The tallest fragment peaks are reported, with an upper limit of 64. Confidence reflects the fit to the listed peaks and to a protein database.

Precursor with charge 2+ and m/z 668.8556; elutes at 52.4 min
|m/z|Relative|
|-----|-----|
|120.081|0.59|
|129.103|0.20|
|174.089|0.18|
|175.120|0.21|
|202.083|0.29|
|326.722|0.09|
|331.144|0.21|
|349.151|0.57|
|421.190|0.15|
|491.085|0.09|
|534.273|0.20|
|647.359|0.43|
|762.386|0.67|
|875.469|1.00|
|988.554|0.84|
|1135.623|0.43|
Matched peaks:
* 175.120 = y1 +R
* 421.190 = y3 +MN(deam)
* 534.273 = y4 +L
* 647.359 = y5 +L
* 762.386 = y6 +D
* 875.469 = y7 +L
* 988.554 = y8 +L
* 1135.623 = y9 +F
* 202.083 = b2 +NS
* 349.151 = b3 +F
* 331.144 = b3-18
* 174.089 = a2
* 120.081 = Imm-F
Possible sequences:
#1 NSFLLDLLMN(deam)R	98%
Mods: deamidation on N10
Precursor error: +8.2 ppm
Share of listed intensity explained: 94%
Bond coverage: 8 of 10
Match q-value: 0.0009
Protein: Phage major capsid protein (C3Y92_18285, A0A4P6I4Y4)

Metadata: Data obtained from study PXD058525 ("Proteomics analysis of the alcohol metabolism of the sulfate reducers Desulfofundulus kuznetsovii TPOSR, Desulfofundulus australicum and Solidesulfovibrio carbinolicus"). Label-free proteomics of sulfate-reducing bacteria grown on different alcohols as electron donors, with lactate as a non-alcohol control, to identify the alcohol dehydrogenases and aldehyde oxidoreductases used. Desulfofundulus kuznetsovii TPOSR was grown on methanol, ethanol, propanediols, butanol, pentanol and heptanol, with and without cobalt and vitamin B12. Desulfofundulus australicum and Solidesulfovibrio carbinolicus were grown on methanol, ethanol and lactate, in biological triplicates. Sample conditions: material: cells; genotype: wild type; treatment: electron donor: methanol; dose: 20 mM; medium: sulfate basal medium with cobalt and vitamin B12; time: mid-exponential phase. The digestion used trypsin. Note that the data were acquired on Orbitrap Exploris 480 with HCD fragmentation.